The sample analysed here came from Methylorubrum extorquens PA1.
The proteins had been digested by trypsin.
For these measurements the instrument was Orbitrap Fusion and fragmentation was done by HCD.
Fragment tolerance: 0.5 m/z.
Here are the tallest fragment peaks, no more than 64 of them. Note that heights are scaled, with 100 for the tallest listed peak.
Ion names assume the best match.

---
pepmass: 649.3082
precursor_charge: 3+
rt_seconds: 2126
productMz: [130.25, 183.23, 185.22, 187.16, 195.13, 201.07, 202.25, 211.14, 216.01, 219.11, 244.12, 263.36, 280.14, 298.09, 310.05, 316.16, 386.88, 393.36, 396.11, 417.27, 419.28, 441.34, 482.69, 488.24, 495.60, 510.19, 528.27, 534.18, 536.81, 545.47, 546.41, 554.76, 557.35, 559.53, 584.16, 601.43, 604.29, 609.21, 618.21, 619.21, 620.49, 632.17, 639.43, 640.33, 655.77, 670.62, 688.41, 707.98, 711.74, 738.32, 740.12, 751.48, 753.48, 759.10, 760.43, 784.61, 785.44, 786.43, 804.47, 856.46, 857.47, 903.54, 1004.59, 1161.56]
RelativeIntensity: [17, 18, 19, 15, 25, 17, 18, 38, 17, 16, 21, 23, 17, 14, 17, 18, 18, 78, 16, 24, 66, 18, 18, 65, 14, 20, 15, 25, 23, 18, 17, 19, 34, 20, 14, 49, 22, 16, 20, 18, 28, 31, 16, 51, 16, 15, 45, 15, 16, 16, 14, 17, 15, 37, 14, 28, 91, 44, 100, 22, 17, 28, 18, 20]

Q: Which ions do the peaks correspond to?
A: {"417.27": "y4", "488.24": "y5", "601.43": "y6", "688.41": "y7", "785.44": "y8", "393.36": "y8²⁺", "856.46": "y9", "419.28": "y12³⁺", "759.10": "y14²⁺", "187.16": "b2", "1161.56": "b10", "536.81": "b9-H2O²⁺", "786.43": "y8+i"}

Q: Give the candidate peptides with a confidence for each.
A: EGNENFRNEAPSLAANGR (98%)